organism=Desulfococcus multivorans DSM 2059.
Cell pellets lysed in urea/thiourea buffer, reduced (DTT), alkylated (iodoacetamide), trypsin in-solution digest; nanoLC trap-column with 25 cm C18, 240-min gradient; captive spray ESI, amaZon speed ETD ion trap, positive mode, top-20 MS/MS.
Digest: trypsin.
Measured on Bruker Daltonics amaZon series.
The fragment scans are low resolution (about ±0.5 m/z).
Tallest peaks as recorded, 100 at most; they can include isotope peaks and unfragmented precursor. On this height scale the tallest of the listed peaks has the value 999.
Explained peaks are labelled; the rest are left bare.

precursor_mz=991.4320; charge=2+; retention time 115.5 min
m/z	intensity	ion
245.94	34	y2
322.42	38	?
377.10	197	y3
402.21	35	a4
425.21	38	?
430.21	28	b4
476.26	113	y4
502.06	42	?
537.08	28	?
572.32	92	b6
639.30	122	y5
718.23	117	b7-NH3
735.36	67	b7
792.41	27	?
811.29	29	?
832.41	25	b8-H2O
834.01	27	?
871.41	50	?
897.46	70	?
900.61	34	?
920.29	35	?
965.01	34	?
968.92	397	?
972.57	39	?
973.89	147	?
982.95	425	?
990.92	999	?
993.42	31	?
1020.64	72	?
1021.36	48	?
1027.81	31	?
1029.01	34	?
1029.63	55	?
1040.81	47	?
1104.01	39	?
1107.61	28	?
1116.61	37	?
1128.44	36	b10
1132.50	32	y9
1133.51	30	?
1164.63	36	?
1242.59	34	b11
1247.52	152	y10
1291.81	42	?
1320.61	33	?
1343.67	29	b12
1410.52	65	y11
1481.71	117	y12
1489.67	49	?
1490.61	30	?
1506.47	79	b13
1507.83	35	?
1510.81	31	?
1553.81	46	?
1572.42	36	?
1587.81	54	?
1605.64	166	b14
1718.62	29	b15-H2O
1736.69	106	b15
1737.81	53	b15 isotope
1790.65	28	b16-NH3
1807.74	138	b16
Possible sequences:
1) DSNLAAYDYDNTYVMAR (near certain, 99%)
Molecular formula: C85H124N22O31S
Monoisotopic mass: 1980.8524 Da
Share of listed intensity explained: 36%
Bonds covered: 12 of 16
From protein: PEP-CTERM system associated protein (dsmv_0782, S7TFR9)
Species: Desulfococcus multivorans
Precursor neutral mass: 1980.849 Da